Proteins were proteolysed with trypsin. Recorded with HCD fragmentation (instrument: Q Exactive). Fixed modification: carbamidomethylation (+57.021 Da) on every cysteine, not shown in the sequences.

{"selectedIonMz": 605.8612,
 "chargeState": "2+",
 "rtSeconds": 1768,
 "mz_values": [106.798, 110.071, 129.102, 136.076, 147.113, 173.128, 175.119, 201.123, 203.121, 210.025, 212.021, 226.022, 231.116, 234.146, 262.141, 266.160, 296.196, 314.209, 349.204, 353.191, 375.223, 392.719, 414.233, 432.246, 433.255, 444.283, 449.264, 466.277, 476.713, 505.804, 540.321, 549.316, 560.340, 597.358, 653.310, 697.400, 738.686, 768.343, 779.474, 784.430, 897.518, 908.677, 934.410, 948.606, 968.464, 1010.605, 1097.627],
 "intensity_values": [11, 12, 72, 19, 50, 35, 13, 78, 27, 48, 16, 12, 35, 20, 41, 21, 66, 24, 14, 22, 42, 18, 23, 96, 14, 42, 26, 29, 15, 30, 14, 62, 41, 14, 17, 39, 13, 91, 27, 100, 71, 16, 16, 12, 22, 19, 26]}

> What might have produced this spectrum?
ISILSHKPTSK, 99%

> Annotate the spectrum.
- imm(H), 110.07
- y1-H2O+, 129.10
- y1+, 147.11
- a2+, 173.13
- b2+, 201.12
- y2+, 234.15
- internal HK, 266.16
- b3-H2O+, 296.20
- b3+, 314.21
- y6++, 349.20
- internal SHK, 353.19
- y7++, 392.72
- y4-H2O+, 414.23
- y4+, 432.25
- y8++, 449.26
- internal LSHK, 466.28
- y9++, 505.80
- y10-H2O++, 540.32
- y10++, 549.32
- y5+, 560.34
- precursor-NH3++, 597.36
- y6+, 697.40
- b7+, 779.47
- y7+, 784.43
- y8+, 897.52
- y9+, 1010.61
- y10+, 1097.63

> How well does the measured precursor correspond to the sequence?
m/z calculated: 605.8613. Resulting error: -0.2 ppm.